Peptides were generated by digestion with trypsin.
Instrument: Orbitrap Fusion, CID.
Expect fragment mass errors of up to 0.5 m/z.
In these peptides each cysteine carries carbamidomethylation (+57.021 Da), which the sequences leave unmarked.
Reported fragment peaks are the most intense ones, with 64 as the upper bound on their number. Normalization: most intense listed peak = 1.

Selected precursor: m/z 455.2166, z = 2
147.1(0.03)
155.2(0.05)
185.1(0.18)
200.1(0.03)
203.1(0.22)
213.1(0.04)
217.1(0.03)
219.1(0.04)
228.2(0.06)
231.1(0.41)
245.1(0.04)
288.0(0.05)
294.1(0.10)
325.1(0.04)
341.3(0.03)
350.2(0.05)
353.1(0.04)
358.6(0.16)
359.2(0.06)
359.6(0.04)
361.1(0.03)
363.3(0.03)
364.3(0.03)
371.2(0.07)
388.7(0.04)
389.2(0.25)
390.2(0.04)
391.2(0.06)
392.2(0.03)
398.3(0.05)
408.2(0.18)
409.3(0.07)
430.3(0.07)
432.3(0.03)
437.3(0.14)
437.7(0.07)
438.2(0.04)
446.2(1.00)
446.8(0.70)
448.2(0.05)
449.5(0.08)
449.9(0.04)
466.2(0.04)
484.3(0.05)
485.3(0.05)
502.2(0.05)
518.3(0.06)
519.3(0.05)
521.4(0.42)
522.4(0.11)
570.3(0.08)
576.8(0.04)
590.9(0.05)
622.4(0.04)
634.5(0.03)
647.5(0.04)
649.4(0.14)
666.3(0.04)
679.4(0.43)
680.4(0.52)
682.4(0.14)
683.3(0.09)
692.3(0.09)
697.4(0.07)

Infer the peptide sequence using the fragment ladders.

Neutral precursor mass: 908.419 Da, from m/z 455.2166 at charge 2+.

Take water plus a proton (19.018) as the start and read the y series from the C-terminus:
y1 147.1: +128.1 = K/Q
y2 294.1: +147.0 = F
y3 408.2: +114.1 = N
y4 521.4: +113.2 = L/I
y5 622.4: +101.0 = T
y6 679.4: +57.0 = G
Subtract the last y ion from the whole peptide (MH+): 230.0 = maybe D + D, or E + T, or M + V; order not shown

With a proton (1.007) as the starting point, the b ladder from the N-terminus reads:
b2 231.1: +230.1 = maybe D + D, or E + T, or M + V; order not shown
b3 288.0: +56.9 = G
b4 389.2: +101.2 = T
b5 502.2: +113.0 = L/I
Beyond the last b ion, up to the whole peptide (MH+, less water): 389.2 = a stretch of undetermined residues

That gives [gap 230.1]GTLNF(K/Q); these steps do not settle the rest. Leu and Ile weigh the same, so both are written L.

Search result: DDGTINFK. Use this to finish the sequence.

230.1 Da is DD, whose residues add up to 230.054.
Total: 908.424 Da calculated, 908.419 Da from the precursor.

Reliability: 99%
Assignments:
446.2 → precursor-H2O++
679.4 → y6
521.4 → y4
231.1 → b2
389.2 → b4
203.1 → a2
408.2 → y3
522.4 → y4 M+1
294.1 → y2
371.2 → b4-H2O
409.3 → y3 M+1
502.2 → b5
484.3 → b5-H2O
288.0 → b3
622.4 → y5
213.1 → b2-H2O
147.1 → y1